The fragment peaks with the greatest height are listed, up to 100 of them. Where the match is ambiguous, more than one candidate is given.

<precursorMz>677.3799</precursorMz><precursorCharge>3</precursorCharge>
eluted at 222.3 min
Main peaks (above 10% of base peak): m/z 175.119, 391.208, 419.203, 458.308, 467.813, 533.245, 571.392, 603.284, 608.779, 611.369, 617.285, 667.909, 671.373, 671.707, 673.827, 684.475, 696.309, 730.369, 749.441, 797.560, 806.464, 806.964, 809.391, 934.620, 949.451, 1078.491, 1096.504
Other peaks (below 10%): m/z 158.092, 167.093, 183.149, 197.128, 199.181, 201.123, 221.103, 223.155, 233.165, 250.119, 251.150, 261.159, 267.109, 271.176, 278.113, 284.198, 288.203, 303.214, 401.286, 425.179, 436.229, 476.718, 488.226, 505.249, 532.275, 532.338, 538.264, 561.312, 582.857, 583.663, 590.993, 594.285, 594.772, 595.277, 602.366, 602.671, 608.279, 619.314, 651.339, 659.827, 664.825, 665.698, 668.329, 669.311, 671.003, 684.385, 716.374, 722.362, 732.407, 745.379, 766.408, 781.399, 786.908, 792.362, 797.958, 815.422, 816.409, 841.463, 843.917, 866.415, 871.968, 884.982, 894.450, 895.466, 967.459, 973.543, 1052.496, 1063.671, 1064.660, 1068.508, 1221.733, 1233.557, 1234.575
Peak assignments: 175.119: y1 +R, 288.203: y2 +I, 401.286: y3 +L, 458.308: y4 +G, 571.392: y5 +L, 684.475: y6 +L, 797.560: y7 +L, 934.620: y8 +H, 467.813: y8²⁺, 532.338: y9²⁺ +E, 582.857: y10²⁺ +T, 1221.733: y11 +G, 611.369: y11²⁺, 667.909: y12²⁺ +I, 749.441: y13²⁺ +Y, 806.464: y14²⁺ +N, 583.663: y15³⁺ +H, 602.671: y16³⁺ +G, 419.203: b4, 533.245: b5 +N, 696.309: b6 +Y, 809.391: b7 +I, 866.415: b8 +G, 967.459: b9 +T, 1096.504: b10 +E, 1233.557: b11 +H, 617.285: b11²⁺, 673.827: b12²⁺ +L, 730.369: b13²⁺ +L, 786.908: b14²⁺ +L, 815.422: b15²⁺ +G, 871.968: b16²⁺ +L, 158.092: y1-NH3, 271.176: y2-NH3, 602.366: y11-H2O²⁺, 792.362: b7-NH3, 949.451: b9-H2O, 1078.491: b10-H2O, 608.279: b11-H2O²⁺, 664.825: b12-H2O²⁺, 197.128: a2, 391.208: a4, 505.249: a5, 781.399: a7, 1068.508: a10, 671.373: prec-H2O³⁺, 671.707: prec-NH3³⁺, 223.155: internal-HL-CO, 250.119: internal-NY-CO, 251.150: internal-HL, 267.109: internal-EH, 278.113: internal-NY, 284.198: internal-LLG, 425.179: internal-GTEH, 608.779: b11-H2O²⁺ 13C, 806.964: y14²⁺ 13C
Hits:
* [Gln->pyro-Glu]-QLGHNYIGTEHLLLGLIR (firm)
Molecular formula: C93H148N26O25 | Calculated monoisotopic mass: 2029.1109 Da | Mass error: +3.4 ppm | Explained intensity: 85% | Bond coverage: 16 of 17 | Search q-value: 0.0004 | Measured neutral mass: 2029.118 Da | Residues the ladder does not order: Q1-L2

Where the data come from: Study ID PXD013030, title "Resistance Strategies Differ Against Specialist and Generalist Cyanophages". Conditions of this sample: organism: Synechococcus; treatment: cyanophage infection. Proteolytic enzyme: trypsin. Instrument: Q Exactive (fragmentation by HCD).